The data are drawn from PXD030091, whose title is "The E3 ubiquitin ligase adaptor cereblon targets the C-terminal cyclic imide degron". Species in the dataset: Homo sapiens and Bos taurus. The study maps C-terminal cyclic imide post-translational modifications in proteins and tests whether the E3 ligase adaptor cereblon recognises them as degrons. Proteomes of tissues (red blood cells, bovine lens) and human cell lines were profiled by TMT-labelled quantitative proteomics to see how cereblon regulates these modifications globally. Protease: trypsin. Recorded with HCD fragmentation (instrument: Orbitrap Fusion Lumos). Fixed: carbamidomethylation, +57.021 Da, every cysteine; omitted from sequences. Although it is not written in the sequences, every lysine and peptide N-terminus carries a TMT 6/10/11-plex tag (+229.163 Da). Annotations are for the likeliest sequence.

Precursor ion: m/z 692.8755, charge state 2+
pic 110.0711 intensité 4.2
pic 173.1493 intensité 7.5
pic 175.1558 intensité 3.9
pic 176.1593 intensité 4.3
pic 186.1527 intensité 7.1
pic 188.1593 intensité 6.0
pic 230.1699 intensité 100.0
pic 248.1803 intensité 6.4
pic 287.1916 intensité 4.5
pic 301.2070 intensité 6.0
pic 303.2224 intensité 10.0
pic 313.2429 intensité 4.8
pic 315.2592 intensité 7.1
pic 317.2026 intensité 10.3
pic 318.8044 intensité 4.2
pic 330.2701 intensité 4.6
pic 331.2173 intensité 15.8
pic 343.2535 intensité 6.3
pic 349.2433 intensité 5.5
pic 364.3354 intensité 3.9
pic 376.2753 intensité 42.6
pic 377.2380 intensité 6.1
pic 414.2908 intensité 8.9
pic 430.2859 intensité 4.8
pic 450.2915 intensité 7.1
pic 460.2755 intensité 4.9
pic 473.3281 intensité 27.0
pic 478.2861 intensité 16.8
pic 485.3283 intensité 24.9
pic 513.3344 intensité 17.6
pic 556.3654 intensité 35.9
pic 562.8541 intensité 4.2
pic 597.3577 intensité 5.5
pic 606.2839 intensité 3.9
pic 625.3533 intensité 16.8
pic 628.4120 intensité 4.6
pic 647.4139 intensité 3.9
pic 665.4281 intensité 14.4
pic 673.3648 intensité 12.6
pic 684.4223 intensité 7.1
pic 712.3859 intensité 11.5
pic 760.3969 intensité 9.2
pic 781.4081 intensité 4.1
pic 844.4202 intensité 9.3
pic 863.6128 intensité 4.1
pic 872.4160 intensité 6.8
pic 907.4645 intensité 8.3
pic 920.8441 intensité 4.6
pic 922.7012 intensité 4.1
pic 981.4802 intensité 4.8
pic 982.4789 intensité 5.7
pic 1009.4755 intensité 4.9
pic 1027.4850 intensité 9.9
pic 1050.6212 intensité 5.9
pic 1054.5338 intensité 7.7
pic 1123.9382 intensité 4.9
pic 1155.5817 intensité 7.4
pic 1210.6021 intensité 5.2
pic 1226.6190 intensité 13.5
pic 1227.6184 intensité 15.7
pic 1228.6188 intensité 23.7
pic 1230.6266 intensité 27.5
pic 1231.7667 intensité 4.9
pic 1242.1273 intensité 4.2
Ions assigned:
ion	m/z
y1	376.2753
y2	513.3344
y3	673.3648
y4	760.3969
y5	907.4645
y6	1054.5338
b1	331.2173
b2	478.2861
b3	625.3533
b4	712.3859
b5	872.4160
b6	1009.4755
b2-18	460.2755
a1	303.2224
a2	450.2915
a3	597.3577
a5	844.4202
a6	981.4802
immonium H	110.0711
tag ion	230.1699
a6 M+1	982.4789
Assignment: TFFSCHK 99%
Modifications: only the fixed ones | Elemental formula: C58[13C]8H99N13[15N]2O15S | Backbone bonds with an ion: 6 of 6 | Source protein: Retinoid-inducible serine carboxypeptidase (SCPEP1, Q9HB40) | Residues: 148-154 | Species: Homo sapiens | Precursor neutral mass: 1383.736 Da